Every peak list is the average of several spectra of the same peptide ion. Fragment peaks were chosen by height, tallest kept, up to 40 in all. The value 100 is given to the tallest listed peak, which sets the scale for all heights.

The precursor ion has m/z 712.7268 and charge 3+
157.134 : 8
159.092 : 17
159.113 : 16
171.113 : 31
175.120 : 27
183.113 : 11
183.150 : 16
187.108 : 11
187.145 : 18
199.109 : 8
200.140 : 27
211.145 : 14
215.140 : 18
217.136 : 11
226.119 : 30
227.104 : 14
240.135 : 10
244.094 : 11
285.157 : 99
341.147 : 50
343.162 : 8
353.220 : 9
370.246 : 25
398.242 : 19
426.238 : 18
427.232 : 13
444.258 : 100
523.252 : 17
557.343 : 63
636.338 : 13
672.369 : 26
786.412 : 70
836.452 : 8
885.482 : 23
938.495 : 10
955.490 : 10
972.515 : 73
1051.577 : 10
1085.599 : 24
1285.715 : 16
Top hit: GLNIPQDISLISVNDIPTAR - 99%
Mods: none | Molecular formula: C93H158N26O31 | Bond coverage: 13 of 19 | Protein: HTH-type transcriptional regulator EbgR (ebgR, P06846)
Interpreted peaks:
y1 175.120
y4 444.258
y5 557.343
y6 672.369
y7 786.412
y8 885.482
y9 972.515
y10 1085.599
y12 1285.715
b2 171.113
b3 285.157
b4 398.242
b9 938.495
b10 1051.577
y4-NH3 427.232
y9-NH3 955.490
a4 370.246
int. SV-CO 159.113
int. IP-CO 183.150
int. SV 187.108
int. PT 199.109
int. IP 211.145
int. PQ 226.119
int. QD 244.094
int. PQD 341.147
int. NDI 343.162

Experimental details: Organism of origin: Escherichia coli. Spectra were acquired by HCD fragmentation.